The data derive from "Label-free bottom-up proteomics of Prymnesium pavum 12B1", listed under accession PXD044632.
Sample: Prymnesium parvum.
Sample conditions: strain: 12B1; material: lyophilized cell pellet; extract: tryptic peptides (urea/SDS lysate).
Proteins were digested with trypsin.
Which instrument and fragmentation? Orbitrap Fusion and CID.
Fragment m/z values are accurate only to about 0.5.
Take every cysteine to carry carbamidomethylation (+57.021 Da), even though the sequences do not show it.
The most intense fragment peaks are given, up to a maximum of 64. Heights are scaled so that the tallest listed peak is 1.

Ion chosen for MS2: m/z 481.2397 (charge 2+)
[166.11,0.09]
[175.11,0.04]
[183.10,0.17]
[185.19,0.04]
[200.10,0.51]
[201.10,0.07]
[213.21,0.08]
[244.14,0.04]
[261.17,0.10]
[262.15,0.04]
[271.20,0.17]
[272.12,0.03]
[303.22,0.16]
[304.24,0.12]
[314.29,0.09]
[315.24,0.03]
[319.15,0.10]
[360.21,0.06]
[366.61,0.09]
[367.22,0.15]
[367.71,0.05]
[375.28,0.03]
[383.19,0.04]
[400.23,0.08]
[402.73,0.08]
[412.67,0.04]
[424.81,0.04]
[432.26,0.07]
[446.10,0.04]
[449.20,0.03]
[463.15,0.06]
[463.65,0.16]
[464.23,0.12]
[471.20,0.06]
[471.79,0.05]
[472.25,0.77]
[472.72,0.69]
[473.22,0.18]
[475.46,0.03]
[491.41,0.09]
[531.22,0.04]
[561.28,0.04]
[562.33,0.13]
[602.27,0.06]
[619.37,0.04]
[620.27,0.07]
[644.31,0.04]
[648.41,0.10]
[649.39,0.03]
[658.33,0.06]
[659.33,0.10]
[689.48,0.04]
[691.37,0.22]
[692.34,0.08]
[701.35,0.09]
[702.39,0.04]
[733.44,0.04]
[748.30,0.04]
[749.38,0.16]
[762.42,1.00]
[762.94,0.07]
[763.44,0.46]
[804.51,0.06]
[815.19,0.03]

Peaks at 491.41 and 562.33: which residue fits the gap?
The step is 70.92; alanine (A) has residue mass 71.04 and matches it.

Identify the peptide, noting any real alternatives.
#1 AQAEAMVNK - 99%

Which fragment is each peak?
b_2-NH3 (183.10); b_2 (200.10); y_2-NH3 (244.14); y_2 (261.17); b_3 (271.20); y_3 (360.21); b_4-NH3 (383.19); b_4 (400.23); b_5 (471.20); prec-H2O^2 (472.25); y_4 (491.41); y_5 (562.33); b_6 (602.27); y_6 (691.37); y_6 M+1 (692.34); b_7 (701.35); b_7 M+1 (702.39); y_7 (762.42)